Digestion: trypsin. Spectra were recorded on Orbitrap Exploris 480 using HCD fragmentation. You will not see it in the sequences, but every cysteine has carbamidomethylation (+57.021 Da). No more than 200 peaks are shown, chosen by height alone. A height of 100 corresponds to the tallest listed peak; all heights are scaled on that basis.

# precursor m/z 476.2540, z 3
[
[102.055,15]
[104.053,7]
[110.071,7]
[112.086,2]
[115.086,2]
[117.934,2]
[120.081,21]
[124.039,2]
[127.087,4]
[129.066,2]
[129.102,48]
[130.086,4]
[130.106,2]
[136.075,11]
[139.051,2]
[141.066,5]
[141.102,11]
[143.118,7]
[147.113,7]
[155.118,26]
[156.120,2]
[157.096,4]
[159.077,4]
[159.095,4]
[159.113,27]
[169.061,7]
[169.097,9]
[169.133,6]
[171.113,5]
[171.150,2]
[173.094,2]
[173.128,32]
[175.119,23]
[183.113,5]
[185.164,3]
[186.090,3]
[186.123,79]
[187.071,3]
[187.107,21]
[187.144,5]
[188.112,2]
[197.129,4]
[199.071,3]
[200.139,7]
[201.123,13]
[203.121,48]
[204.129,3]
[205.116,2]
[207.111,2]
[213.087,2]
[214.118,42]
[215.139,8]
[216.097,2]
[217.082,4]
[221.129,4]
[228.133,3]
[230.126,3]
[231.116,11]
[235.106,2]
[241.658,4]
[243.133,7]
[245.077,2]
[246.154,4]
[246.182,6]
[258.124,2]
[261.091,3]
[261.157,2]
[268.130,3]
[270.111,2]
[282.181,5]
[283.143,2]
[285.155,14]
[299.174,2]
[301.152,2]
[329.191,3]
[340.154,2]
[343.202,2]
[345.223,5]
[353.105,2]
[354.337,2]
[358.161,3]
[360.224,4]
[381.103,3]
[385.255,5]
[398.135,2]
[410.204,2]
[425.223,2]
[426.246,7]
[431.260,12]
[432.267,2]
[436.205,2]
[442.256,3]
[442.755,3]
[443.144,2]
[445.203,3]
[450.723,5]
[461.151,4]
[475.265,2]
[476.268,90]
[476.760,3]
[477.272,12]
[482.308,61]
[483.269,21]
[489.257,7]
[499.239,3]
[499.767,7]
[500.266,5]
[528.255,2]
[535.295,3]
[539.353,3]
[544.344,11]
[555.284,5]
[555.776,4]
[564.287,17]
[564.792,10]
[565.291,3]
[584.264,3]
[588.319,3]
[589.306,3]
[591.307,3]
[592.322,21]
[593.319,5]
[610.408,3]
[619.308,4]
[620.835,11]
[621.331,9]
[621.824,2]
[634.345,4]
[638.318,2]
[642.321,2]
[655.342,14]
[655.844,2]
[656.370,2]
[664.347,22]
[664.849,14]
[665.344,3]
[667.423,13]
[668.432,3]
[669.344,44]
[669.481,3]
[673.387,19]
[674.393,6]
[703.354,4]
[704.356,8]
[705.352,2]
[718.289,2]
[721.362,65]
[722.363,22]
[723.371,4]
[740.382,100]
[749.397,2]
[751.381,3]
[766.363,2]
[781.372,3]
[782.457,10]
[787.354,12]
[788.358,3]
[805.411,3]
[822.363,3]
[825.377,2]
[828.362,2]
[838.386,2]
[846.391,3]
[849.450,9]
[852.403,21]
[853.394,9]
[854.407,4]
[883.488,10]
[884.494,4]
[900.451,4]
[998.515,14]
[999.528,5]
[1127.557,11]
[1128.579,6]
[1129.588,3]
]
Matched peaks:
| m/z | ion |
|---|---|
| 175.119 | y1 |
| 385.255 | y3 |
| 482.308 | y4 |
| 241.658 | y4++ |
| 610.408 | y5 |
| 667.423 | y6 |
| 782.457 | y7 |
| 883.488 | y8 |
| 442.256 | y8++ |
| 998.515 | y9 |
| 499.767 | y9++ |
| 1127.557 | y10 |
| 564.287 | y10++ |
| 620.835 | y11++ |
| 664.347 | y12++ |
| 187.107 | b2 |
| 555.284 | y10-H2O++ |
| 555.776 | y10-NH3++ |
| 655.342 | y12-H2O++ |
| 169.097 | b2-H2O |
| 282.181 | b3-H2O |
| 159.113 | a2 |
| 301.152 | internal DGK |
| 358.161 | internal IED |
| 461.151 | internal EDTD |
| 102.055 | immonium E |
| 112.086 | immonium R-NH3 |
| 188.112 | b2 isotope |
| 442.755 | y8++ isotope |
| 500.266 | y9++ isotope |
| 564.792 | y10++ isotope |
| 565.291 | y10++ 2nd isotope |
| 621.331 | y11++ isotope |
| 655.844 | y12-H2O++ isotope |
| 664.849 | y12++ isotope |
| 665.344 | y12++ 2nd isotope |
| 668.432 | y6 isotope |
| 884.494 | y8 isotope |
Proposed sequence: VSIEDTDGKPPLR
Confidence: very strong, 99%
Formula: C61H103N17O22
Precursor mass error: -4.3 ppm
Explained intensity: 24%
Measured neutral mass: 1425.740 Da
Stretches of unproven order: P11-L12
Likely also present: VKPDGTGVELANVK, 3+, precursor 476.27. Ions: y1 147.113, y2 246.182, y3 360.224, y4 431.260, y5 544.344, y6 673.387